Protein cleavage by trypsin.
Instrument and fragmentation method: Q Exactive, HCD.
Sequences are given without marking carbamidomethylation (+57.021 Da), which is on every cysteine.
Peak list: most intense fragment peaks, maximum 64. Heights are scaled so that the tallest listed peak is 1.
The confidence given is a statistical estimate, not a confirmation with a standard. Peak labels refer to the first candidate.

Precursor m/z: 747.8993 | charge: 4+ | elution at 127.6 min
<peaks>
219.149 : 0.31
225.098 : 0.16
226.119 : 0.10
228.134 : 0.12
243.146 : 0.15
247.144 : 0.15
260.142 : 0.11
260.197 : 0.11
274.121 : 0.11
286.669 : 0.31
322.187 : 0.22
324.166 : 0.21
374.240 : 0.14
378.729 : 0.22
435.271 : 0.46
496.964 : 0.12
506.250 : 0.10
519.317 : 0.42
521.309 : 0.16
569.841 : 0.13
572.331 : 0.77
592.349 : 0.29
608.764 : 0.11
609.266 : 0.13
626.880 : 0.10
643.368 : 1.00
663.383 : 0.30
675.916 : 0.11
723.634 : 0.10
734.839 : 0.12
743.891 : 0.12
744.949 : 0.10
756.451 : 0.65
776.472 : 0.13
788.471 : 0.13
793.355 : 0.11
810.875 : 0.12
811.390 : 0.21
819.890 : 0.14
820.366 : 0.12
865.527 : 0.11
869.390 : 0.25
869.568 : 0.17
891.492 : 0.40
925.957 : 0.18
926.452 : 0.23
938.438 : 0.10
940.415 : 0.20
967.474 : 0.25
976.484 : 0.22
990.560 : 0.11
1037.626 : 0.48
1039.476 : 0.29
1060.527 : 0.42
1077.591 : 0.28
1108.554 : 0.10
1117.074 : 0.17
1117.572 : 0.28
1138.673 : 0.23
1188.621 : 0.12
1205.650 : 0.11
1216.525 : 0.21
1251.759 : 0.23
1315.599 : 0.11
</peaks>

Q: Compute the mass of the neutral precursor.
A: That works out to 2987.568 Da: (m/z − 1.00728) × 4.

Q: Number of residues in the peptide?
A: It has 26 residues.

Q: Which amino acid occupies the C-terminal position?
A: It is arginine (R).

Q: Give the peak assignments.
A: y3 +FIR (435.27), y4 +H (572.33), y4 2+ (286.67), y5 +A (643.37), y5 2+ (322.19), y6 +I (756.45), y6 2+ (378.73), y9 +PAI (1037.63), y9 2+ (519.32), y10 +T (1138.67), y10 2+ (569.84), y11 +I (1251.76), y12 2+ +V (675.92), b2 +VF (247.14), b8 (938.44), b10 +YD (1216.53), b10 2+ (608.76), b11 +V (1315.60), b16 2+ (925.96), b17 2+ +T (976.48), b19 2+ +PA (1060.53), b20 2+ +I (1117.07), b14-H2O 2+ (810.88), b17-H2O 2+ (967.47), b20-NH3 2+ (1108.55), a2 (219.15), internal SH (225.10), internal NK (243.15), internal VSH (324.17), b10 2+ isotope (609.27), b16 2+ isotope (926.45), b20 2+ isotope (1117.57)

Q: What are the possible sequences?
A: VFDGNKNYYDVVSHVITPAIIAHFIR
Reliability: near certain

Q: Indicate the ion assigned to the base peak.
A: m/z 643.368 represents y5, namely the last 5 residues (AHFIR), charge 1+.

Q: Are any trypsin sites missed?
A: 1 found, after K6.

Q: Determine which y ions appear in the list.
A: y3, y4, y5, y6, y9, y10, y11 and y12.